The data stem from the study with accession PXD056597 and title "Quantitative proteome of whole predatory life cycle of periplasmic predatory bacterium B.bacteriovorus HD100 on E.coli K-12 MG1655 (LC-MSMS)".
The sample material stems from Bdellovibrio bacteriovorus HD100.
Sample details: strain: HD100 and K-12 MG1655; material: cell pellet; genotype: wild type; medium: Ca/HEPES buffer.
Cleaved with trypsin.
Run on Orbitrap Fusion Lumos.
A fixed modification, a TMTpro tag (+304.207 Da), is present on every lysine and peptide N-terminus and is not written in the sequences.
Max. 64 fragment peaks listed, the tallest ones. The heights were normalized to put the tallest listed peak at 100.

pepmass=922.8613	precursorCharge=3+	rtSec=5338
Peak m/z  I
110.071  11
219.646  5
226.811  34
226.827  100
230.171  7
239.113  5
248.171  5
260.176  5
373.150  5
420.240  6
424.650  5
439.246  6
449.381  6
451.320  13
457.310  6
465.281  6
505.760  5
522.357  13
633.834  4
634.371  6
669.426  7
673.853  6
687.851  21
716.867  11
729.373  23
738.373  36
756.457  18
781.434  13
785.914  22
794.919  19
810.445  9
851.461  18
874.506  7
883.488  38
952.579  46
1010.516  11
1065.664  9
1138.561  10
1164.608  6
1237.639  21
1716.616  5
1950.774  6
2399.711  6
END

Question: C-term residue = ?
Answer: Lysine [K].

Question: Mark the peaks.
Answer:
* 952.579 = y6
* 738.373 = b10(2+)
* 729.373 = b10-H2O(2+)
* 785.914 = b11-H2O(2+)
* 687.851 = b9(2+)
* 1237.639 = b8
* 794.919 = b11(2+)
* 851.461 = b12(2+)
* 756.457 = y4
* 522.357 = y2
* 781.434 = b4
* 451.320 = y1
* 110.071 = imm(H)
* 1010.516 = b6
* 1138.561 = b7
* 1065.664 = y7
* 669.426 = y3
* 465.281 = int. HTLL
* 634.371 = b3
* 420.240 = b1
* 239.113 = int. HT

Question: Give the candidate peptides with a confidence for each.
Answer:
  DLTFNDQVHTLLLPVSFAK (confidence 99%)

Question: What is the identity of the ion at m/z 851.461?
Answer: m/z 851.461 is labelled b12(2+), which refers to the first 12 residues (DLTFNDQVHTLL), charge 2+.

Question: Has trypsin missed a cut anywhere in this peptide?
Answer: No.